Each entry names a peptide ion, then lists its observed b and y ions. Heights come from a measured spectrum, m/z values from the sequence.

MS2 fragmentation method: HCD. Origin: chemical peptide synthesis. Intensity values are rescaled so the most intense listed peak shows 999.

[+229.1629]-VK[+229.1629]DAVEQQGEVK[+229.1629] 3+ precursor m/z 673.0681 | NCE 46
329.239 130 b1
343.752 40 b2^2
376.276 420 y1
401.265 999 b3^2
436.784 300 b4^2
475.344 220 y2
486.318 140 b5^2
550.839 140 b6^2
604.387 60 y3
614.869 70 b7^2
661.408 220 y4
678.898 20 b8^2
686.497 30 b2
707.409 20 b9^2
789.467 60 y5
801.523 240 b3
872.561 100 b4
917.525 30 y6
971.629 40 b5
1046.568 20 y7
1100.672 50 b6
1228.730 20 b7

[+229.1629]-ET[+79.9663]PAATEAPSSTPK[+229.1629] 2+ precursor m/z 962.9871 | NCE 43
359.213 370 b1
376.276 190 y1
473.328 999 y2
540.227 50 b2
574.376 70 y3
661.408 50 y4
708.317 20 b4
748.440 20 y5
779.354 10 b5
845.493 190 y6
916.530 50 y7
1045.573 10 y8
1146.620 20 y9
1217.657 10 y10
1385.747 10 y12

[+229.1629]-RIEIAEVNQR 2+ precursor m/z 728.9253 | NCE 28
175.119 999 y1
303.178 169 y2
386.271 584 b1
406.763 130 b5^2
417.220 65 y3
471.285 558 b6^2
499.355 65 b2
516.289 610 y4
520.819 130 b7^2
577.840 402 b8^2
628.398 363 b3
641.869 311 b9^2
645.331 78 y5
716.369 260 y6
741.482 117 b4
812.519 143 b5
829.453 454 y7
941.562 882 b6
958.495 272 y8
1040.630 182 b7
1071.579 869 y9
1154.673 363 b8
1282.732 532 b9

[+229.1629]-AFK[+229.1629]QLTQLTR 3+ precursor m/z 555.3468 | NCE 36
175.119 999 y1
276.167 90 y2
301.207 270 b1
403.270 280 b3^2
448.276 110 b2
467.300 509 b4^2
517.309 100 y4
523.842 460 b5^2
574.366 519 b6^2
608.882 130 y8^2
618.357 230 y5
638.395 999 b7^2
682.417 340 y9^2
694.937 350 b8^2
731.441 230 y6
745.461 410 b9^2
805.534 10 b3
859.500 150 y7
933.592 20 b4
1046.676 20 b5
1147.724 20 b6

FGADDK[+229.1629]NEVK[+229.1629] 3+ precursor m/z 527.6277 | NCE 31
205.097 430 b2
238.176 20 y2^2
276.134 110 b3
376.276 979 y1
391.161 120 b4
432.227 120 b6^2
475.344 999 y2
489.248 60 b7^2
506.188 40 b5
538.347 370 y5^2
553.769 130 b8^2
595.861 380 y6^2
603.304 20 b9^2
604.387 320 y3
653.374 539 y7^2
688.893 350 y8^2
717.404 789 y9^2
718.430 509 y4
863.446 60 b6
1106.532 20 b8